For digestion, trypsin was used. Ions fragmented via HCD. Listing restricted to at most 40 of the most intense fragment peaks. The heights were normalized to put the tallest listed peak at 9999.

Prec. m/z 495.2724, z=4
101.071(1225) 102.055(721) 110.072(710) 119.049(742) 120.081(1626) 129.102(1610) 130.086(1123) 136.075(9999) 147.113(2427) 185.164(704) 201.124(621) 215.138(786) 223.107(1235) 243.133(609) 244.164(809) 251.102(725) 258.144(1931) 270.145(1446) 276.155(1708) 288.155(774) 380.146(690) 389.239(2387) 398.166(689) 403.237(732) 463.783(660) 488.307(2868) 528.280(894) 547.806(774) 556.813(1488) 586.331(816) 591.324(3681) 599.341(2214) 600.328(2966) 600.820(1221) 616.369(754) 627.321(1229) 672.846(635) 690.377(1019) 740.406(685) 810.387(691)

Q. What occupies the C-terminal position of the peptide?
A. K = lysine.

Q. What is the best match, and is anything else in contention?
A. SSLIHRFLTGSYQVLEK (99%)

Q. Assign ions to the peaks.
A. {"imm Q": 101.071, "imm E": 102.055, "imm H": 110.072, "imm F": 120.081, "y1-H2O": 129.102, "y1-NH3": 130.086, "imm Y": 136.075, "y1": 147.113, "internal SL": 201.124, "internal LT": 215.138, "internal SY-CO": 223.107, "internal LE": 243.133, "internal SY": 251.102, "y2-H2O": 258.144, "b3-H2O": 270.145, "y2": 276.155, "b3": 288.155, "y3": 389.239, "y4": 488.307, "b10-H2O^2+": 547.806, "b10^2+": 556.813, "b11-H2O^2+": 591.324, "y5-NH3": 599.341, "b11^2+": 600.328, "y5": 616.369}